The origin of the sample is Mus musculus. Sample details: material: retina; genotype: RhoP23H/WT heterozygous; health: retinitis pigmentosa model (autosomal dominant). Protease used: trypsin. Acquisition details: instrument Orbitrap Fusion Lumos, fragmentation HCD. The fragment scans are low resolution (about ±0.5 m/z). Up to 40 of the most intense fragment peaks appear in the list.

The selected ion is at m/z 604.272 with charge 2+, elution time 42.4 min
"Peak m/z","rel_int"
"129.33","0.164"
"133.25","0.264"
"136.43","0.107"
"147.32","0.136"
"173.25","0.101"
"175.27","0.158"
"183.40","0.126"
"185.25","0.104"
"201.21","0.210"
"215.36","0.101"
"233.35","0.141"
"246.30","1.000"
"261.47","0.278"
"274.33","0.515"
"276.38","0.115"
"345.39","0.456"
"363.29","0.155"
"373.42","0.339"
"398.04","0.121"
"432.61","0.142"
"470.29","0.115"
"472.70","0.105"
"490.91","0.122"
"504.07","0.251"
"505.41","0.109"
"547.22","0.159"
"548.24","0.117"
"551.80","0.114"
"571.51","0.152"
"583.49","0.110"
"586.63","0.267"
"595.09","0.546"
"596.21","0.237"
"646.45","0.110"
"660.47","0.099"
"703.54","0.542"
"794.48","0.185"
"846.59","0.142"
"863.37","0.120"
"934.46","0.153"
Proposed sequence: C[Carbamidomethyl]LAC[Carbamidomethyl]GC[Carbamidomethyl]LPTR
Confidence in the match: 99%
Calculated monoisotopic mass: 1206.5308 Da; Explained intensity: 52%; Measured neutral mass: 1206.529 Da
Fragment annotation:
a2 246.30
p-H2O++ 595.09
y6 703.54
b2 274.33
b3 345.39
y3 373.42
a1 133.25
y1 175.27
y8 934.46
y7++ 432.61
y2 276.38
y5 646.45
b4 505.41